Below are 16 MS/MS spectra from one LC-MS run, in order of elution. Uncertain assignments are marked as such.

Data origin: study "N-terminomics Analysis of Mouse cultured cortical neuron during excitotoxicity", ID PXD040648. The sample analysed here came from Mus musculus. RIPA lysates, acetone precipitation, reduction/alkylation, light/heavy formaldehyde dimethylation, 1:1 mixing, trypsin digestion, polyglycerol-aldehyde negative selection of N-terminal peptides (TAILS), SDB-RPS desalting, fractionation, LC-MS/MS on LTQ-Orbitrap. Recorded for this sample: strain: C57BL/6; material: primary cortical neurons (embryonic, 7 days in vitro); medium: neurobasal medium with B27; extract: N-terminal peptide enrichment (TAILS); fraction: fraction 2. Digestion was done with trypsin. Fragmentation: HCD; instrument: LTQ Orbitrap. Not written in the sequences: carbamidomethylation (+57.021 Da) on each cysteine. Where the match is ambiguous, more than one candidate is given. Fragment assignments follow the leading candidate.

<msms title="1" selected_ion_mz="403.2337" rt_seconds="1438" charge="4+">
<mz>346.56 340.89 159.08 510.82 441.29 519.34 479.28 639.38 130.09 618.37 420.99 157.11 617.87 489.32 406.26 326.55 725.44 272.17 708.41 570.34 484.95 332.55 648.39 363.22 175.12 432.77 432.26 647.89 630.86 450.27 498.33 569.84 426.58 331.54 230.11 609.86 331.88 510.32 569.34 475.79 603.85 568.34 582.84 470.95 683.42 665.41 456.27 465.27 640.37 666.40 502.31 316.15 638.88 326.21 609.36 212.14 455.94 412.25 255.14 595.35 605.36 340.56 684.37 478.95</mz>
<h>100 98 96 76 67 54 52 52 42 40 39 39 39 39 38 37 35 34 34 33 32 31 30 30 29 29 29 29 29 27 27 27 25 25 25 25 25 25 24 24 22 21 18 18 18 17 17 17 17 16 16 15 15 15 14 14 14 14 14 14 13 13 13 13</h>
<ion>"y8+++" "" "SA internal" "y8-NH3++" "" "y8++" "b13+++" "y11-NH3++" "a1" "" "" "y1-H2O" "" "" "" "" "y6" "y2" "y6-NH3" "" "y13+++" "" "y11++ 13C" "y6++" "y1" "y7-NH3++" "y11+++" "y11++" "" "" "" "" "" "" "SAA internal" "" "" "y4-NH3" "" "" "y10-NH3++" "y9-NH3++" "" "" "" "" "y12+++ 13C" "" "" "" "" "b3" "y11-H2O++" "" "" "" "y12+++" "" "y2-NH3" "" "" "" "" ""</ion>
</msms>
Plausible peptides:
  (me2)-ESAAADK(me2)RPTVRPR: probable, 90%
Chemical formula: C68H120N24O21
Intensity explained: 50%
Bond coverage: 7 of 13
Organism: Mus musculus

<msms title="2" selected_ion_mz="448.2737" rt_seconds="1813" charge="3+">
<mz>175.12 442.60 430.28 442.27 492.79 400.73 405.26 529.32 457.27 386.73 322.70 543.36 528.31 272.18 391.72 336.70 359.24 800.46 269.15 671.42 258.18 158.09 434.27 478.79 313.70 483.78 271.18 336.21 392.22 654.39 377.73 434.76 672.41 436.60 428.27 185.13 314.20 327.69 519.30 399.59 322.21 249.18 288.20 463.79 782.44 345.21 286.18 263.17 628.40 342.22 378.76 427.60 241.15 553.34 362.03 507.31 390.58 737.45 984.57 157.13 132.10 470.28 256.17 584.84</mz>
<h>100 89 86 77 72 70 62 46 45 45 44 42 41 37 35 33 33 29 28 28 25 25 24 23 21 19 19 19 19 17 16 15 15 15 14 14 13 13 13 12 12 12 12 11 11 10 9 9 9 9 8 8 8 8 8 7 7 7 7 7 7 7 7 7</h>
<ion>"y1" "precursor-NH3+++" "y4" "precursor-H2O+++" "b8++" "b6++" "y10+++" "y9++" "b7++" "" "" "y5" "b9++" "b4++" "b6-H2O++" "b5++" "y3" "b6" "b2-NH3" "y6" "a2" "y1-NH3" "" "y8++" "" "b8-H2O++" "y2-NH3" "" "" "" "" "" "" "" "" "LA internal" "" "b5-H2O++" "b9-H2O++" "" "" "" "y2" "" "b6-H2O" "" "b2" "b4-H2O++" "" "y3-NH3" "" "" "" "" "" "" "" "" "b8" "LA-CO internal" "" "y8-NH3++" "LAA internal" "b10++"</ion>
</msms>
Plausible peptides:
  EK(me2)TK(me2)EQLAALR: probable, 90%
Chemical formula: C59H107N17O18
Intensity explained: 74%
Bond coverage: 10 of 10
Organism: Mus musculus

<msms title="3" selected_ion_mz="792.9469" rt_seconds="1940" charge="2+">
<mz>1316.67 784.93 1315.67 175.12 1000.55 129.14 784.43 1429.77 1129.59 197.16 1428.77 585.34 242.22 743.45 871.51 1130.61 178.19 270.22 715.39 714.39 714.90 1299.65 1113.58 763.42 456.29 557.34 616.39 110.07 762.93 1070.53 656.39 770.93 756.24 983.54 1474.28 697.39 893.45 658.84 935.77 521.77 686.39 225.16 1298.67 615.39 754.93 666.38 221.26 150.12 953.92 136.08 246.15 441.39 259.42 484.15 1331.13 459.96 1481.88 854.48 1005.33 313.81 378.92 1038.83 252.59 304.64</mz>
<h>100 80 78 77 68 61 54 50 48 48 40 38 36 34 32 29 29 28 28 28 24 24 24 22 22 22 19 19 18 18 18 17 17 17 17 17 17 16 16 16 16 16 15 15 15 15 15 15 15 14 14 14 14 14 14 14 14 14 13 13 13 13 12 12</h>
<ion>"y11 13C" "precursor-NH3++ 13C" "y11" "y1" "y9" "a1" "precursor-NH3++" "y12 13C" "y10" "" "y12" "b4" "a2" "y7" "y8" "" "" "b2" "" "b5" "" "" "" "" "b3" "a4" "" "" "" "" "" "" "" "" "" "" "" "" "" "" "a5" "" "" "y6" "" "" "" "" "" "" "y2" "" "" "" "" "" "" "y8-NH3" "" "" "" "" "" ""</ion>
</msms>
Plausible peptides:
  (me2)-KLWEEQQAAAK(me2)AR: uncertain, 50%
  K(me2)LWEEQQAAAK(me2)AR: uncertain, 40%
Organism: Mus musculus

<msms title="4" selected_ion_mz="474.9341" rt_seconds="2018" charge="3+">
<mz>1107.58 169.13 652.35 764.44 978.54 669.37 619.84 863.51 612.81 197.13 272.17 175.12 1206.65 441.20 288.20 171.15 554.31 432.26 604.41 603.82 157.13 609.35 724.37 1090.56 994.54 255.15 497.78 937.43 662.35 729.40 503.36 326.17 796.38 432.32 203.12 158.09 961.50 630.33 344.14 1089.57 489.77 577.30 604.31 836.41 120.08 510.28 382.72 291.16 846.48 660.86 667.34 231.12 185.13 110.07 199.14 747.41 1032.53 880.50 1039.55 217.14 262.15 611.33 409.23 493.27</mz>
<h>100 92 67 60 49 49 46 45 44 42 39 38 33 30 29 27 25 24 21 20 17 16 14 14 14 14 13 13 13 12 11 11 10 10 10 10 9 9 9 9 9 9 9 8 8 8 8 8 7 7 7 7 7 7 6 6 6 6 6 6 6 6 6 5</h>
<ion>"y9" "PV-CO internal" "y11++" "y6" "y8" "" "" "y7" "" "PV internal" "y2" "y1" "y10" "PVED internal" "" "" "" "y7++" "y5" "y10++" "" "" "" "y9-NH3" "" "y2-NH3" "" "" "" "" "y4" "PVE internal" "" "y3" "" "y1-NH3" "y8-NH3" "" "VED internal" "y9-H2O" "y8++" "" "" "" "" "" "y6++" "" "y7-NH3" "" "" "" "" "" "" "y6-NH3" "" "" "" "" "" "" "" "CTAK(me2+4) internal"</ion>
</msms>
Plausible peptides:
  (me2+4)-SPVEDVCTAK(me2+4)PR: probable, 90%
Chemical formula: C60H95[2H]8N17O20S
Intensity explained: 62%
Bond coverage: 11 of 11
Organism: Bos taurus

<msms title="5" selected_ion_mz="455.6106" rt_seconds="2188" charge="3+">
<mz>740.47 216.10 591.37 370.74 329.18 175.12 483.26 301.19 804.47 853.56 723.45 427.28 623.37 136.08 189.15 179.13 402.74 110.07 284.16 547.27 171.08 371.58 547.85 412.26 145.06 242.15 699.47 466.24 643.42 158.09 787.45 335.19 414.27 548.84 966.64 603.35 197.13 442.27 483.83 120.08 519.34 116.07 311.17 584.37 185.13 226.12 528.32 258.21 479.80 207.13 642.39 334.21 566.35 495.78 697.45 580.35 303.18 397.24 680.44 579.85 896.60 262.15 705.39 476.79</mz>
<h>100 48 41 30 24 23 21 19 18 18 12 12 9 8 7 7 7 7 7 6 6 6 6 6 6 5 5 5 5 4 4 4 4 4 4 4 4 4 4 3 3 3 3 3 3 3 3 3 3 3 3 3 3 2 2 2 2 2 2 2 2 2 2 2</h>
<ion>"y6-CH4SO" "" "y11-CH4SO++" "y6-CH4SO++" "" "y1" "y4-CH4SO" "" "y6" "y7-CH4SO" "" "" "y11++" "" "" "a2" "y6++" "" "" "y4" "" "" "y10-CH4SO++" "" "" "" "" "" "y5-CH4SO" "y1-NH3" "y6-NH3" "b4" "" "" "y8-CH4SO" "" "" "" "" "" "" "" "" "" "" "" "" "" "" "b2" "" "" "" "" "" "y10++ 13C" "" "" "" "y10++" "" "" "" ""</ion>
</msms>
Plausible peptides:
  (me2+4)-SSGALLPK(me2+4)PQM(ox)R: probable, 90%
Chemical formula: C59H97[2H]8N17O17S
Intensity explained: 54%
Bond coverage: 6 of 11
Organism: Mus musculus

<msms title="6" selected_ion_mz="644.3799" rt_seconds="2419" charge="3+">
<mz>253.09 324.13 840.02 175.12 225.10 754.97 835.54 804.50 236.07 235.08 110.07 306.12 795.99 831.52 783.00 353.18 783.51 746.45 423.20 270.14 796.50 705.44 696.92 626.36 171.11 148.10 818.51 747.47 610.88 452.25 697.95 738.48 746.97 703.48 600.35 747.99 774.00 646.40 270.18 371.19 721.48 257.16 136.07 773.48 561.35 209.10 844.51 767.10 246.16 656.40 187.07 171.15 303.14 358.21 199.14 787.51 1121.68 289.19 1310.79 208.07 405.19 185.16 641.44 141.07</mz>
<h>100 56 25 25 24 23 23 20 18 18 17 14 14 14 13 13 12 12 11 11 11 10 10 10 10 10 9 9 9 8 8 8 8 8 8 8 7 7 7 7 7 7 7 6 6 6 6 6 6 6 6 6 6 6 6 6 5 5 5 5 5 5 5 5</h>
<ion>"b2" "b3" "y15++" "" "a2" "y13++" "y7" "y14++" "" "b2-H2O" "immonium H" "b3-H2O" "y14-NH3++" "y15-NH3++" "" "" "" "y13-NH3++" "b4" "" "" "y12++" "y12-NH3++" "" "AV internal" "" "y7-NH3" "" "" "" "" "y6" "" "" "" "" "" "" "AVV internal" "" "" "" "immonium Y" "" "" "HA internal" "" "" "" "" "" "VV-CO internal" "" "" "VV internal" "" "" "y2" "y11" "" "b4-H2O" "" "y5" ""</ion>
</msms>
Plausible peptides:
  DHAVVVGVYRPPPK(me2)VK(me2)N: probable, 85%
Chemical formula: C90H147N25O22
Intensity explained: 61%
Bond coverage: 9 of 16
Organism: Mus musculus

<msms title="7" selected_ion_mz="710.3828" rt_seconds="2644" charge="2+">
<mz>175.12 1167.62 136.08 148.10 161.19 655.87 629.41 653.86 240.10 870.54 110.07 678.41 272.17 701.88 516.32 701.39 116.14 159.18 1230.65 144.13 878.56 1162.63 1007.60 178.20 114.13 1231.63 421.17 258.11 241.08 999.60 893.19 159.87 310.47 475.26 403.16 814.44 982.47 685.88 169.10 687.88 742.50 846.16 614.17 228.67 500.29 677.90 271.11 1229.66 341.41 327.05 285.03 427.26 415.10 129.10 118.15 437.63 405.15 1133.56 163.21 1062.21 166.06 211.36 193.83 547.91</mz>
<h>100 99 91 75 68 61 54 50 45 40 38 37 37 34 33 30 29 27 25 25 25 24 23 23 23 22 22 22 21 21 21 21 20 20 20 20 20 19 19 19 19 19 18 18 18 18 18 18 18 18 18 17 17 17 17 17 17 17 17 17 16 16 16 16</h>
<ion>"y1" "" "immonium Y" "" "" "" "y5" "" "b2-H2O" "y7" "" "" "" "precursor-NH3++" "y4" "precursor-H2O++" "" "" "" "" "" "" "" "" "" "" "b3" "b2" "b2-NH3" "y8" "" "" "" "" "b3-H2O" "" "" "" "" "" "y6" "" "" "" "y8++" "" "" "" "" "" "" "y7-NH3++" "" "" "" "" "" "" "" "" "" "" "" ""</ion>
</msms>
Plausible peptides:
  QEYEQLIAK(me2)NR: probable, 85%
Chemical formula: C62H102N18O20
Intensity explained: 32%
Bond coverage: 7 of 10
Organism: Homo sapiens

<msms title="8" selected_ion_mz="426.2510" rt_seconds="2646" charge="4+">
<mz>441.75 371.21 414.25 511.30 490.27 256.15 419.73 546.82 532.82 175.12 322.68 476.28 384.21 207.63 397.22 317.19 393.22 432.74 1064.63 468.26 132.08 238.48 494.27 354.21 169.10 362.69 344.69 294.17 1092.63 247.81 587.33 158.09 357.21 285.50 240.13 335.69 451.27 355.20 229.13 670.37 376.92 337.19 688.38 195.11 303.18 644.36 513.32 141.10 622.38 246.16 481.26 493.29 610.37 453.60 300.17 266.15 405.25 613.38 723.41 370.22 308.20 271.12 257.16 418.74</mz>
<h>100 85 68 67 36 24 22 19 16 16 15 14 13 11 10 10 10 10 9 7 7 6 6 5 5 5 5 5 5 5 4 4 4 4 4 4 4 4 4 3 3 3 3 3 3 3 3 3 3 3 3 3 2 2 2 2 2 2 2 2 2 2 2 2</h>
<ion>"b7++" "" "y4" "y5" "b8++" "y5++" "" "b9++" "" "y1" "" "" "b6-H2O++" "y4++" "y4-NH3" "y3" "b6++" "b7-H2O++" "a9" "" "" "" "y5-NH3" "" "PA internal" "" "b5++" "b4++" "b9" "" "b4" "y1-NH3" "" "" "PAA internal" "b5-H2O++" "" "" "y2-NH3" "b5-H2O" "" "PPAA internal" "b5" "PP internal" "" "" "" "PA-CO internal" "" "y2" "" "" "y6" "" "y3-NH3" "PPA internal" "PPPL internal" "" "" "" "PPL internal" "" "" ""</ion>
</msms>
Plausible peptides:
  MR(me2)K(me2)DTPPPLVPPAAR: favoured, 80%

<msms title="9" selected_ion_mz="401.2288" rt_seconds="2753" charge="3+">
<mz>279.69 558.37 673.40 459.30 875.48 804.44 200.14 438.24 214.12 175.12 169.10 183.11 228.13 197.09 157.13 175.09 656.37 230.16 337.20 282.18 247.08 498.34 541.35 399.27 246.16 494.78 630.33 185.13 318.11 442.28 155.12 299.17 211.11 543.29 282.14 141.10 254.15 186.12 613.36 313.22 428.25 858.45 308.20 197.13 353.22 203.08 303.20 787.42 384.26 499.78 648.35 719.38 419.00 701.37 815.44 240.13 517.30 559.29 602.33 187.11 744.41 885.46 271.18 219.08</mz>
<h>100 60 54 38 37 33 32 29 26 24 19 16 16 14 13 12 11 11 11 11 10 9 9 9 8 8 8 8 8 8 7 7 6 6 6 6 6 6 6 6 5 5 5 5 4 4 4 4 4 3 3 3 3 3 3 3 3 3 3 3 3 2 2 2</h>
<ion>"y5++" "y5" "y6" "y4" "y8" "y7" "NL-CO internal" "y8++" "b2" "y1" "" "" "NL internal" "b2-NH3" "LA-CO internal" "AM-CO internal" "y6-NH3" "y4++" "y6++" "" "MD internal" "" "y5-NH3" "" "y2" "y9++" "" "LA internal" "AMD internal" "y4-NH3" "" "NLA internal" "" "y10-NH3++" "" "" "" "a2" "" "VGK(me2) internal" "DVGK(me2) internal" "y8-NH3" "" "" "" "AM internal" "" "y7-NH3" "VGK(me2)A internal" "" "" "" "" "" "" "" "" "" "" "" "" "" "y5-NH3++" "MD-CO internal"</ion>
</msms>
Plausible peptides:
  VNLAMDVGK(me2)AR: probable, 90%
Chemical formula: C51H92N16O15S
Intensity explained: 79%
Bond coverage: 8 of 10
Organism: Mus musculus

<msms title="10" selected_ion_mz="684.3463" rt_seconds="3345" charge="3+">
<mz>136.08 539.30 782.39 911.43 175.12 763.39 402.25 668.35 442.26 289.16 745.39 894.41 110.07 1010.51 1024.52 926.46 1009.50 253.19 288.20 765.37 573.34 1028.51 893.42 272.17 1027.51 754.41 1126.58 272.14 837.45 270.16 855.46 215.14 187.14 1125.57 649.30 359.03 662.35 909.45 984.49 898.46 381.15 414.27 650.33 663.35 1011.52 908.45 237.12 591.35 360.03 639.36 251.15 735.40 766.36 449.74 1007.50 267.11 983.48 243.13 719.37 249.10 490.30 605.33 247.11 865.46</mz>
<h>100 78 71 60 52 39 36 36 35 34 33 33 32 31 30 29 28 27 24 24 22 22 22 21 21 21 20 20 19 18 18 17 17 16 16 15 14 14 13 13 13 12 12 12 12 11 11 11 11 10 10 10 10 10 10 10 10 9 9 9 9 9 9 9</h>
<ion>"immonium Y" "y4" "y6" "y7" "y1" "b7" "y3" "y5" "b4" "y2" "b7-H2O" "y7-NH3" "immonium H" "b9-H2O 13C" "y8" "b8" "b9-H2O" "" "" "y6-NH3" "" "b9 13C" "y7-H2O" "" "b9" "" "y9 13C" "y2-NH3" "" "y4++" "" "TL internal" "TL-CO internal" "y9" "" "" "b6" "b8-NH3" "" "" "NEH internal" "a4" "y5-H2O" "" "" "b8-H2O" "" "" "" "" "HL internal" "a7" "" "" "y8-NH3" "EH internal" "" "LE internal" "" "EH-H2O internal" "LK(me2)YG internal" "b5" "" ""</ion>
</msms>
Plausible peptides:
  GDLK(me2)YGTYTLENEHLNR: favoured, 80%

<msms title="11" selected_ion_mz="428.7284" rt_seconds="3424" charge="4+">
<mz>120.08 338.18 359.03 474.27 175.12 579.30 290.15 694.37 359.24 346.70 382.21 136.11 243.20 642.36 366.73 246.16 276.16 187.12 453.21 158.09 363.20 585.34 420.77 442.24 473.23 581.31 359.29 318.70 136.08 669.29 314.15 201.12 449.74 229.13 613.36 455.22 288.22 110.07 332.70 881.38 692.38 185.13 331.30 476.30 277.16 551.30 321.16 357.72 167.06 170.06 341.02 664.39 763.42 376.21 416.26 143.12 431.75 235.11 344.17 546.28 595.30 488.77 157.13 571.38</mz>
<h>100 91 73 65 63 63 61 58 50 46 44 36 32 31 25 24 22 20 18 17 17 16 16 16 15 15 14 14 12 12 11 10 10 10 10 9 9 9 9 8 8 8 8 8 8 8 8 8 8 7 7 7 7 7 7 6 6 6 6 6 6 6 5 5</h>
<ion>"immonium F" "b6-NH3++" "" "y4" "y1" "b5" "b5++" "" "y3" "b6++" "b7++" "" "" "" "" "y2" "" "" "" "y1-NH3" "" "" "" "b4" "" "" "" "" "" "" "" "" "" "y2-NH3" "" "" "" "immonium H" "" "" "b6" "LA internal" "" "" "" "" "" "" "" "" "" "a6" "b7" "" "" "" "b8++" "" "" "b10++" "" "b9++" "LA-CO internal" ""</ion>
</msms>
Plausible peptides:
  R(me2)GEAHLAVNDFDLAR: probable, 85%
Chemical formula: C74H118N24O23
Intensity explained: 53%
Bond coverage: 11 of 14
Organism: Mus musculus

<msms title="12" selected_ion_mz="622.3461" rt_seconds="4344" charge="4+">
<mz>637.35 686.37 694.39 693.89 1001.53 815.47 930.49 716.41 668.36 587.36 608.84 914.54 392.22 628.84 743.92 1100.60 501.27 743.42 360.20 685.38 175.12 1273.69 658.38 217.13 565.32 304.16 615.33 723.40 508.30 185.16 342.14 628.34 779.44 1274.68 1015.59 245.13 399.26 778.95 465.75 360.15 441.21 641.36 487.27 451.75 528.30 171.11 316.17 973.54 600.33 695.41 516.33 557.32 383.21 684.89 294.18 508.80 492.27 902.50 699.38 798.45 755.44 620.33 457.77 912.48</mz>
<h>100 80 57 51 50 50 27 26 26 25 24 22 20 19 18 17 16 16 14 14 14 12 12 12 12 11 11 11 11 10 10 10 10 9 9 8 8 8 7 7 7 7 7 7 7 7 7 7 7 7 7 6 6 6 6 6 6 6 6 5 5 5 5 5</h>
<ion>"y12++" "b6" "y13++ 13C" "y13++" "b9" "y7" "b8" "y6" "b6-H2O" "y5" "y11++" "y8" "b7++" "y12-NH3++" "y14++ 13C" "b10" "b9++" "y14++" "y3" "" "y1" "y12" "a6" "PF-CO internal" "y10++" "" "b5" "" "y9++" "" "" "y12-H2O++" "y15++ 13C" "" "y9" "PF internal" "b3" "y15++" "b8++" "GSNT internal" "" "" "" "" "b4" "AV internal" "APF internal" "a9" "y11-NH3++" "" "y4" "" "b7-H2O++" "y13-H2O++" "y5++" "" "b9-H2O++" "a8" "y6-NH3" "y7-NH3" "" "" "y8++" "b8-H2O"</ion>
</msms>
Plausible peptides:
  ELK(me2)ESAPFAVIGSNTVVEAK(me2)GQR: probable, 85%
Chemical formula: C110H184N30O35
Intensity explained: 88%
Bond coverage: 19 of 22

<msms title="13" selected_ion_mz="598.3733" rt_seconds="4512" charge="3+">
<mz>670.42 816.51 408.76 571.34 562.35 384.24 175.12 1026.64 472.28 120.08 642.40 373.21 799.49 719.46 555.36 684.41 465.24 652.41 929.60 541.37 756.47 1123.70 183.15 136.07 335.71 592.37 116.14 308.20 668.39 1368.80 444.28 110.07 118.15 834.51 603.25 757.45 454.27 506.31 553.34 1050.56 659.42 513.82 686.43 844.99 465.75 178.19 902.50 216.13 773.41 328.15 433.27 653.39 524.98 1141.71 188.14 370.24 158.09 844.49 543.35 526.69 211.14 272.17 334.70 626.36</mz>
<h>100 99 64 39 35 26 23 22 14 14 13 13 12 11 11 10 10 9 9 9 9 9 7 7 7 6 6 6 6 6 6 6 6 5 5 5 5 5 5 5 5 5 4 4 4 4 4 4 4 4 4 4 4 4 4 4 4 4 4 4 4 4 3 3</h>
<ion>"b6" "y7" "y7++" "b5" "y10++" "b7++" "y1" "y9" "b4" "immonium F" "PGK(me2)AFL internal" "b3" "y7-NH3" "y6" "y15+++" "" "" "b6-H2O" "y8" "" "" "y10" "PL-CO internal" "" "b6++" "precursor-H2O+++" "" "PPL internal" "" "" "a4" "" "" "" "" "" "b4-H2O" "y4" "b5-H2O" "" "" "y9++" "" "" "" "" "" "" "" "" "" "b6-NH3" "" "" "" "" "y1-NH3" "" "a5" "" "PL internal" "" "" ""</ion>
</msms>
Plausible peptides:
  ESK(me2)VVVPPLPGK(me2)AFLR: probable, 85%
Chemical formula: C86H145N21O20
Intensity explained: 78%
Bond coverage: 11 of 15
Organism: Mus musculus

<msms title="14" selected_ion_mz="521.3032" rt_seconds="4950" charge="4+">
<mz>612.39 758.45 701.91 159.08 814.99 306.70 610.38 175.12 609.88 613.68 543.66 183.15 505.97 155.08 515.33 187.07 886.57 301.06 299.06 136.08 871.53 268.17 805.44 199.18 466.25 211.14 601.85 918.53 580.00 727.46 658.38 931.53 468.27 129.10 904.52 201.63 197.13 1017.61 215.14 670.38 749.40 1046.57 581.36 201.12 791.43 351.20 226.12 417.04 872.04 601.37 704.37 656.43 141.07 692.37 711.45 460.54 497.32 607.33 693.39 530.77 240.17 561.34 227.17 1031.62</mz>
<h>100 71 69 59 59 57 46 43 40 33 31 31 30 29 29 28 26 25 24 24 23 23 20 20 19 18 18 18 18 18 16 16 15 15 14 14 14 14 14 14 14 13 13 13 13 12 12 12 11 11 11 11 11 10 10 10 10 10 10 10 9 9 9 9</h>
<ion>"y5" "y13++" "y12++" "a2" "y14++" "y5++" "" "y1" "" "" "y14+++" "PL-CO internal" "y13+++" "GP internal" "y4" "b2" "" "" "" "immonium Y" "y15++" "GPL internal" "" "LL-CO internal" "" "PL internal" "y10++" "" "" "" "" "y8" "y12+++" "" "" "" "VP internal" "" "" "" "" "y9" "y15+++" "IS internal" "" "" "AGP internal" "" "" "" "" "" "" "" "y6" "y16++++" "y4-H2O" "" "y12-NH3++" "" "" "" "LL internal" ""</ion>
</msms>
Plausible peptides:
  DAGPLLISLK(me2)DGYVPPK(me2)SR: probable, 90%
Chemical formula: C96H160N24O27
Intensity explained: 62%
Bond coverage: 13 of 18
Organism: Mus musculus

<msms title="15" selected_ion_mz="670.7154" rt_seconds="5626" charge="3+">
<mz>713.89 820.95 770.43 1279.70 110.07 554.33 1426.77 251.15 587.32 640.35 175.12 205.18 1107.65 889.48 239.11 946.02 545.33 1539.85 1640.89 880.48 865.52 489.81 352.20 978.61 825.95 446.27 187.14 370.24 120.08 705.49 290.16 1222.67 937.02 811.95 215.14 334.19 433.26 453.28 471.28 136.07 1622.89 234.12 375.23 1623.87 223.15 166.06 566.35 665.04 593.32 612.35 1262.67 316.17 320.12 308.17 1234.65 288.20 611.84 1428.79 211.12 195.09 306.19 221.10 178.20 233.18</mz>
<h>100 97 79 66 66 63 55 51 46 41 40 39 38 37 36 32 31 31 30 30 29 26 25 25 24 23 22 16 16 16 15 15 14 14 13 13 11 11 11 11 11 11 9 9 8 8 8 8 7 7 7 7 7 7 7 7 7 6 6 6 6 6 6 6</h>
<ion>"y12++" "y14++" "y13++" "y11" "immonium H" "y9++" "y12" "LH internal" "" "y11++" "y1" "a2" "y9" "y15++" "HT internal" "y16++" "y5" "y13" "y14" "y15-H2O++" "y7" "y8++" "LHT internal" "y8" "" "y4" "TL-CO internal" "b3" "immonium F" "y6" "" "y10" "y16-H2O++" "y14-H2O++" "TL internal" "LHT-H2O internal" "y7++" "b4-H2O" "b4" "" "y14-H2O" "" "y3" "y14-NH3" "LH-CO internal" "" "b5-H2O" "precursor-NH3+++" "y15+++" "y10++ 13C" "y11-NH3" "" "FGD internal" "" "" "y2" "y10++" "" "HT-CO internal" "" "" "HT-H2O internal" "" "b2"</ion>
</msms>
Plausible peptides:
  (me2+4)-SLHTLFGDELCK(me2+4)VASLR: probable, 90%
Chemical formula: C89H140[2H]8N24O26S
Intensity explained: 90%
Bond coverage: 16 of 16
Organism: Bos taurus

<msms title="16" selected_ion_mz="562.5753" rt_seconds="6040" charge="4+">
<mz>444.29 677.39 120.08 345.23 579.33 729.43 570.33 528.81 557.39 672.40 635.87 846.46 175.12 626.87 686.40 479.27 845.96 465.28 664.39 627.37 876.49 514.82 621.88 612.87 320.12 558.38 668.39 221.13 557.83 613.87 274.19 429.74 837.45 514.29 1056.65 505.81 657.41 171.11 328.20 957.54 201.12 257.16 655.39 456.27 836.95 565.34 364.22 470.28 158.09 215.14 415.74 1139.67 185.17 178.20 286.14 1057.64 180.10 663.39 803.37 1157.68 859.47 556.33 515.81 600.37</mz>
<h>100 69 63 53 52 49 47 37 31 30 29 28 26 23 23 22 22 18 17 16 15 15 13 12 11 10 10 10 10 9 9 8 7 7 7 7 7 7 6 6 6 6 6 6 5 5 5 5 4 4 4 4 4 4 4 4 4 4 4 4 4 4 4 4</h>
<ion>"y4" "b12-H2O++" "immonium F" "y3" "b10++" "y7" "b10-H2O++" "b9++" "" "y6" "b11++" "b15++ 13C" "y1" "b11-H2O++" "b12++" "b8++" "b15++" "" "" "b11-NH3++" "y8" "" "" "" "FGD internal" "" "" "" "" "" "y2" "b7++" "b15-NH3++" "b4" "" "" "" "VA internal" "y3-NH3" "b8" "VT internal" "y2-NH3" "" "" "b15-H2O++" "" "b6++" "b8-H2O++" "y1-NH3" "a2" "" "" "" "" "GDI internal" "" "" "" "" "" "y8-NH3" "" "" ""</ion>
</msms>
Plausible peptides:
  EIK(me2)DGK(me2)MVVTLTFGDIVAVR: probable, 85%
Chemical formula: C102H175N25O29S
Intensity explained: 77%
Bond coverage: 15 of 19
Organism: Mus musculus